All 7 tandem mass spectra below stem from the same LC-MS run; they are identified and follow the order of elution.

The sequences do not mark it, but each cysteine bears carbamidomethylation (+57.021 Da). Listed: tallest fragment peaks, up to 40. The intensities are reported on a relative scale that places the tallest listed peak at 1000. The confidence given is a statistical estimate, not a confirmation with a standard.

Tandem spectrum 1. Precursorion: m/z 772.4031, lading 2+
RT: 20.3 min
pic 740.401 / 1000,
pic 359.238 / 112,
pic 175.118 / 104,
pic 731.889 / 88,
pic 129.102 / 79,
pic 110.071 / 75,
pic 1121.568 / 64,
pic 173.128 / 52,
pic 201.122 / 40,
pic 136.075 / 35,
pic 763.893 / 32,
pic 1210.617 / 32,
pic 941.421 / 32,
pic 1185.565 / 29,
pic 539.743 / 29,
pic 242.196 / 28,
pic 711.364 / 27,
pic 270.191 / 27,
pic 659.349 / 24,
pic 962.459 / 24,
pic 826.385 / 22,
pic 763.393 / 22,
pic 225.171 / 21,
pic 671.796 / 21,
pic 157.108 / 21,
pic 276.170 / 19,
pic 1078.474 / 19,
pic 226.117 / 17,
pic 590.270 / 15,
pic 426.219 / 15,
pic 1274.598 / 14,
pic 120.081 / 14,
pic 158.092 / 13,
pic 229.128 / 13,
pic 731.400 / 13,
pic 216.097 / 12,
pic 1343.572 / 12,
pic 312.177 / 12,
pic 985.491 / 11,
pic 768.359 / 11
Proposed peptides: {"RIPQAAM(ox)TNADLAR": "high"}
What each peak is: y1-H2O (157.108), y1-NH3 (158.092), y1 (175.118), y2-NH3 (229.128), a2 (242.196), b2 (270.191), y3 (359.238), y6 (659.349), p-CH4SO++ (740.401), p-H2O++ (763.393), p-NH3++ (763.893), b11-CH4SO (1121.568), b11 (1185.565), y12-CH4SO (1210.617), y12 (1274.598)

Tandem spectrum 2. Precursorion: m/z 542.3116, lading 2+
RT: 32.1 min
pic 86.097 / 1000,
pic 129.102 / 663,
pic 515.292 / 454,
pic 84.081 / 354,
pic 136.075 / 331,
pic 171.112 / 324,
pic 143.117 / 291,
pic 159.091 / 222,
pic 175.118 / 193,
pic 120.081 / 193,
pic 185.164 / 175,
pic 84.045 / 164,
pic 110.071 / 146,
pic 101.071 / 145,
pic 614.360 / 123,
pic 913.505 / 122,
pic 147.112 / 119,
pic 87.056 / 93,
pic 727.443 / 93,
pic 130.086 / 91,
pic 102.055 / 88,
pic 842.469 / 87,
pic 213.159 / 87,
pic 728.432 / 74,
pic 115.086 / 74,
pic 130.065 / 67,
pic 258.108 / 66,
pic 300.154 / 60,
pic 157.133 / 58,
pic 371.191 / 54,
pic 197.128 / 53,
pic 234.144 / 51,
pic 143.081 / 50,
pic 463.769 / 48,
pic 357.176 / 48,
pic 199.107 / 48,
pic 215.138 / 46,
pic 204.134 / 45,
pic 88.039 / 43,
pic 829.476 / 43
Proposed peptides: {"VAADLVPAATR": "very high"}
What each peak is: imm L/I (86.097), imm D (88.039), internal-AA-CO (115.086), internal-AA (143.081), a2 (143.117), b2 (171.112), y1 (175.118), internal-LV-CO (185.164), internal-VP (197.128), internal-LV (213.159), internal-AAD (258.108), internal-ADL (300.154), b4 (357.176), internal-AADL (371.191), y5 (515.292), y6 (614.360), y7 (727.443), y8 (842.469), y9 (913.505)

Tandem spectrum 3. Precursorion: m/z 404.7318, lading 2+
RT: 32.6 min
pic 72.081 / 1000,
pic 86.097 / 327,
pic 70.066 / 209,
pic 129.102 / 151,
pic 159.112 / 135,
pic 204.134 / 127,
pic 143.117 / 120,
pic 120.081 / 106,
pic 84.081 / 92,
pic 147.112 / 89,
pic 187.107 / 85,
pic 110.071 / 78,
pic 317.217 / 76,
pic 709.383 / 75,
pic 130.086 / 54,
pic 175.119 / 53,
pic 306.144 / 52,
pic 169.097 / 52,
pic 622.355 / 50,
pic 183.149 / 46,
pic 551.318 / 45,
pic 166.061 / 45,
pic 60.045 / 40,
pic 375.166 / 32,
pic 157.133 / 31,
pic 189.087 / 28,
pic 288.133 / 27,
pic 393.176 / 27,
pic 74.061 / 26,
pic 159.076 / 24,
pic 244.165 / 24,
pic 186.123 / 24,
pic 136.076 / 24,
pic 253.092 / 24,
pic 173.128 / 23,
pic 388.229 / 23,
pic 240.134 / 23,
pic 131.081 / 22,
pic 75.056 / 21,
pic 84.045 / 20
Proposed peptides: {"VSAFSLGK": "very high"}
What each peak is: imm S (60.045), imm V (72.081), imm K-NH3 (84.081), imm L/I (86.097), imm F (120.081), y1-H2O (129.102), y1-NH3 (130.086), internal-SA-CO (131.081), y1 (147.112), internal-SA (159.076), a2 (159.112), b2-H2O (169.097), y2-H2O (186.123), b2 (187.107), y2 (204.134), b3-H2O (240.134), internal-SAF-H2O (288.133), internal-SAF (306.144), y3 (317.217), internal-SAFS (393.176), y5 (551.318), y6 (622.355), y7 (709.383)

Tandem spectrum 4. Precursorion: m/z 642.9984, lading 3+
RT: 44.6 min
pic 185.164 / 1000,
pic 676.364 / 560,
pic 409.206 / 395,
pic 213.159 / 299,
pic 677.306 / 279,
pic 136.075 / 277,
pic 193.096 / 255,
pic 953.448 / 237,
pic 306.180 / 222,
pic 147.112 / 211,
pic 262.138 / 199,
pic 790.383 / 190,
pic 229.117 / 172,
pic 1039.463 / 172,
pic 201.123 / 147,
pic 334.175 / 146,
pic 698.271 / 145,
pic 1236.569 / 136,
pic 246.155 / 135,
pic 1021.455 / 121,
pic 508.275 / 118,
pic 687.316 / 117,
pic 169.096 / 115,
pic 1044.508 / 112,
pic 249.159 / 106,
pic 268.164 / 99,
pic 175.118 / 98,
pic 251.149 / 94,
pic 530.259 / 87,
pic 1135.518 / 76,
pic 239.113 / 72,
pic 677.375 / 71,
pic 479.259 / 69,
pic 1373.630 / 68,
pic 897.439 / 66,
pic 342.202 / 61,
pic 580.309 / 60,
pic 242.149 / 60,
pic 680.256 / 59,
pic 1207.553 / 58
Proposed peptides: {"LVEVIHTDQTDPAVFDK": "very high"}
What each peak is: y1 (147.112), internal-PA (169.096), a2 (185.164), internal-VE-CO (201.123), b2 (213.159), internal-VE (229.117), internal-HT (239.113), internal-IH (251.149), y2 (262.138), internal-PAV (268.164), b3 (342.202), y3 (409.206), internal-EVIH (479.259), y4 (508.275), internal-PAVFD (530.259), y6 (676.364), y12++ (687.316), y10 (1135.518), y11 (1236.569), y12 (1373.630)

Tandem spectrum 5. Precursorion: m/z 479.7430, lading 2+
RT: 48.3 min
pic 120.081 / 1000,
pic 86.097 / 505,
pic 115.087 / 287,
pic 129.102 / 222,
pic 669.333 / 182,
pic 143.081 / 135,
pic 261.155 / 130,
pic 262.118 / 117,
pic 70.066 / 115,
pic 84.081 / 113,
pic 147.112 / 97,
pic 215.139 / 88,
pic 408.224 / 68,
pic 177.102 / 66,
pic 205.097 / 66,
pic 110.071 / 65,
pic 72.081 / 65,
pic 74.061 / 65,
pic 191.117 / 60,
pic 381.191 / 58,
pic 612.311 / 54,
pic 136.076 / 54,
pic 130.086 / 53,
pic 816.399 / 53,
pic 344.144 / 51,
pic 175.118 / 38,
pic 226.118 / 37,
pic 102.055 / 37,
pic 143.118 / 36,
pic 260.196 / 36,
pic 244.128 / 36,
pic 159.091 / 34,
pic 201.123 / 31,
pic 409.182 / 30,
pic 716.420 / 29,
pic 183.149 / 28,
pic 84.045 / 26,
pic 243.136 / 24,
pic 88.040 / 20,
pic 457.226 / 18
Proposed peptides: {"AAFGGFFNK": "very high"}
What each peak is: imm K-NH3 (84.081), a2 (115.087), imm F (120.081), y1-H2O (129.102), y1-NH3 (130.086), b2 (143.081), y1 (147.112), internal-FG-CO (177.102), internal-FG (205.097), y2-NH3 (244.128), y2 (261.155), internal-FN (262.118), y3 (408.224), y5 (612.311), y6 (669.333), y7 (816.399)

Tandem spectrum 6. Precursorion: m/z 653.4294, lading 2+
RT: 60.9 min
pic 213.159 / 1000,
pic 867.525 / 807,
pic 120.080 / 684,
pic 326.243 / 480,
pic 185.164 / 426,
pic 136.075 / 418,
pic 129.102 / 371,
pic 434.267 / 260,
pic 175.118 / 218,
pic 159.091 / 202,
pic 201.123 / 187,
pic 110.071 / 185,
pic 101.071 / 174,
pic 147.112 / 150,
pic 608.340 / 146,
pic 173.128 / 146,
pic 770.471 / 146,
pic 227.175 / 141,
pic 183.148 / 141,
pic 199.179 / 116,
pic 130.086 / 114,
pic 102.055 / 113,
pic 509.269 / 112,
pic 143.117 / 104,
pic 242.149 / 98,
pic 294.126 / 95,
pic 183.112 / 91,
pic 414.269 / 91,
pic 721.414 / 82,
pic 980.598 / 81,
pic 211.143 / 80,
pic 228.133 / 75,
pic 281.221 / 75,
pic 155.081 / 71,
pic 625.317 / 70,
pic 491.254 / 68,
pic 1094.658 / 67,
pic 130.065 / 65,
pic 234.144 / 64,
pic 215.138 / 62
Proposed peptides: {"VLLLPPNTVVLK": "high"}
What each peak is: y1-H2O (129.102), y1-NH3 (130.086), y1 (147.112), internal-TV-CO (173.128), internal-TV-H2O (183.112), internal-LP-CO (183.148), a2 (185.164), internal-LL-CO (199.179), internal-TV (201.123), internal-LP (211.143), b2 (213.159), internal-LL (227.175), b3 (326.243), y8++ (434.267), internal-PPNTV (509.269), internal-PPNTVV (608.340), y7 (770.471), y8 (867.525), y9 (980.598)

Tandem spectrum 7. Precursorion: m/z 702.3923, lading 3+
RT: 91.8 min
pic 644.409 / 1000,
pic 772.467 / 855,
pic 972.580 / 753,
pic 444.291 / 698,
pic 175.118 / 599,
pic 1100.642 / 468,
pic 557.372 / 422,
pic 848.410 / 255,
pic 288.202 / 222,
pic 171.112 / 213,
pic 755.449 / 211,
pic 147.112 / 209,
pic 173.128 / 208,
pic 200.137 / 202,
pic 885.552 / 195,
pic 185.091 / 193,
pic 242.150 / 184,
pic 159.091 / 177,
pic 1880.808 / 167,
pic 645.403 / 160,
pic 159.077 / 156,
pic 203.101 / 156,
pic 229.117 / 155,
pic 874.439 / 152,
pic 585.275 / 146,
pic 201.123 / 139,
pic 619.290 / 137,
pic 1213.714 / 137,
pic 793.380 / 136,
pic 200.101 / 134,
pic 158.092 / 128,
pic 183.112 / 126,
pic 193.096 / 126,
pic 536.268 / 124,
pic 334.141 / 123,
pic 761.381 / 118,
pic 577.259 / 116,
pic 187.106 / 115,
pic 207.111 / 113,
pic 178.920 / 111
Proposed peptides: {"TTIGYAADVLQSLQSLGVLR": "very high"}
What each peak is: y1-NH3 (158.092), internal-IG (171.112), internal-SL-CO (173.128), y1 (175.118), internal-SL-H2O (183.112), b2-H2O (185.091), internal-SL (201.123), b2 (203.101), internal-LQ (242.150), y2 (288.202), y4 (444.291), b5 (536.268), y5 (557.372), y6 (644.409), y7-NH3 (755.449), y7 (772.467), b8 (793.380), b9-H2O (874.439), y8 (885.552), y9 (972.580), y10 (1100.642), y11 (1213.714)

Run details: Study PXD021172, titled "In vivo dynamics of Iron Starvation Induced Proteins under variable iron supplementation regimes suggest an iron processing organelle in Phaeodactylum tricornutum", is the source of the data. Sample species: Phaeodactylum tricornutum. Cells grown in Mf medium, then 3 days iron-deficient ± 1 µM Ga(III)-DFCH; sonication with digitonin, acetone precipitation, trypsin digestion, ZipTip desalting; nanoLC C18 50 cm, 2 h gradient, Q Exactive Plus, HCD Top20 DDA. Sample conditions: material: cells. Protease used: trypsin. Instrument for these spectra: Q Exactive Plus.